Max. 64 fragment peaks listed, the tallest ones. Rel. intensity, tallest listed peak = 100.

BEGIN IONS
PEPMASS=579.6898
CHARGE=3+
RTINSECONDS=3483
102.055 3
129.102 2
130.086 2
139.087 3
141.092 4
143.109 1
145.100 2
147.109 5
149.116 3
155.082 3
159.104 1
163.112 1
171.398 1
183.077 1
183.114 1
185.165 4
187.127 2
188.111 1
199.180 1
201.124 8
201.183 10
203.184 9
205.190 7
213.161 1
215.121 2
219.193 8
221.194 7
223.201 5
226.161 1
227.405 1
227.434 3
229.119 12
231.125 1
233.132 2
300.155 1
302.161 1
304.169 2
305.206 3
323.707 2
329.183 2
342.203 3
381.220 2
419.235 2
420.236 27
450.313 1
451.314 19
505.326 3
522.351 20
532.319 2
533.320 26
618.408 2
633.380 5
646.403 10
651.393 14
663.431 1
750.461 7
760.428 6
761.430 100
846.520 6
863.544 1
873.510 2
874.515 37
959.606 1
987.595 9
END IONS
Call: [iTRAQ8plex]-DLLDLLVEAK[iTRAQ8plex]
Assignment confidence: 99%
Mods: an iTRAQ 8-plex tag on the N-terminus and an iTRAQ 8-plex tag on K10
Formula: C65[13C]14H137N17[15N]2O23
Precursor mass error: -4.0 ppm
Explained intensity: 72%
Bonds covered: 9 of 9
Measured neutral mass: 1736.048 Da
Order not shown by the fragments: none
Interpreted peaks: 102.06 imm(E), 201.12 int LD-CO, 226.16 y1^2+, 229.12 int LD, 300.16 int VEA, 342.20 int LLD, 420.24 b1, 451.31 y1, 505.33 a2, 522.35 y2, 533.32 b2, 618.41 a3, 633.38 y3-H2O, 646.40 b3, 651.39 y3, 750.46 y4, 761.43 b4, 846.52 y5-NH3, 863.54 y5, 874.52 b5, 959.61 y6-NH3, 987.60 b6

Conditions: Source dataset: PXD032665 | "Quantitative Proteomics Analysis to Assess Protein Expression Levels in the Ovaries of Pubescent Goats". The sample analysed here came from Capra hircus. Sample details: strain: Anhui white goat; material: ovary; itraq mix: prepubertal and pubertal ovaries. Proteolysis was carried out with trypsin. Data were collected on Q Exactive HF.